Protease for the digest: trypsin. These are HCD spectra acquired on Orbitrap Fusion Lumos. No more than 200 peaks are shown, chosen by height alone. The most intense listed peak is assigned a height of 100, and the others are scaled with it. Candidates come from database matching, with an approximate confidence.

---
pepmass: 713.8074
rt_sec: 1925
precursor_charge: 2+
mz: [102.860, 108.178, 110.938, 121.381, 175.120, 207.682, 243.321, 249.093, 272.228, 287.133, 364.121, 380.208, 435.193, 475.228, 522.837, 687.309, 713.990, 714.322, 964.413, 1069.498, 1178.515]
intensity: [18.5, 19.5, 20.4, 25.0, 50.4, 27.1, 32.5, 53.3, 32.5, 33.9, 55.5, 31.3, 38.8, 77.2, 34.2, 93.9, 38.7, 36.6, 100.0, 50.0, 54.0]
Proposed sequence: TM(ox)DVYNPDGQDR
Assignment confidence: 99%
Chemical formula: C57H87N17O24S
Calculated mass: 1425.5831 Da
Error: +12.0 ppm
Cleavages seen: 6 of 11
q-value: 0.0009
Stretches of unproven order: T1-M2, Y5-N6, P7-D8, G9-D11
Fragment ions:
mz,ion
175.120,y(1)
475.228,y(4)
687.309,y(6)
964.413,y(8)
1178.515,y(10)
249.093,b(2)
364.121,b(3)